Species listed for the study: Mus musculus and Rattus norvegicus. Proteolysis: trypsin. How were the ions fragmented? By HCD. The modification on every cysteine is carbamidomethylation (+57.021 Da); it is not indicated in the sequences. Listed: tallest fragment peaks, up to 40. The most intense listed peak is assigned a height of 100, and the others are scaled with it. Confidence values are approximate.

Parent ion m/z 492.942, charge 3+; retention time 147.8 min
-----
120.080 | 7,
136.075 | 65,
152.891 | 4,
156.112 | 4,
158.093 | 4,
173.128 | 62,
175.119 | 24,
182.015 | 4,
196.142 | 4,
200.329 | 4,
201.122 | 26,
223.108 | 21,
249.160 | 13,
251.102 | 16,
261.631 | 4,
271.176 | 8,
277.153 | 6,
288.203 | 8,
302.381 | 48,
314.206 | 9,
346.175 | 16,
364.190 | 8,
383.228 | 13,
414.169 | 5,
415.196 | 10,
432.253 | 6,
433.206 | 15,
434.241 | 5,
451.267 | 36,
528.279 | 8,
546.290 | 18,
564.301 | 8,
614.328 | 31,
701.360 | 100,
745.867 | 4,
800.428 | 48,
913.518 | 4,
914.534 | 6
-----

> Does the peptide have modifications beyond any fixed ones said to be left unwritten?
No reportable modification.

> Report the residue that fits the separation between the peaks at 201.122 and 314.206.
A difference of 113.084 is observed; it matches leucine or isoleucine (L/I), residue mass 113.084.

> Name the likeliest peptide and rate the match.
1. SLLSYIVSYYLR | 99%

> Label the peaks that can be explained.
y1	175.119
y2	288.203
y3	451.267
y4	614.328
y5	701.360
y6	800.428
y7	913.518
b2	201.122
b3	314.206
b5	564.301
y1-NH3	158.093
y2-NH3	271.176
y3-NH3	434.241
b4-H2O	383.228
b5-H2O	546.290
a2	173.128
internal SY-CO	223.108
internal YI-CO	249.160
internal SY	251.102
internal YI	277.153
internal LSY-H2O	346.175
internal LSY	364.190
internal SYY	414.169
immonium Y	136.075

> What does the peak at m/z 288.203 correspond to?
At m/z 288.203 the ion is y2, which denotes the last 2 residues (LR), charge 1+.

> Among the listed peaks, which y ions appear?
y1, y2, y3, y4, y5, y6 and y7.

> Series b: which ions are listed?
b2, b3 and b5.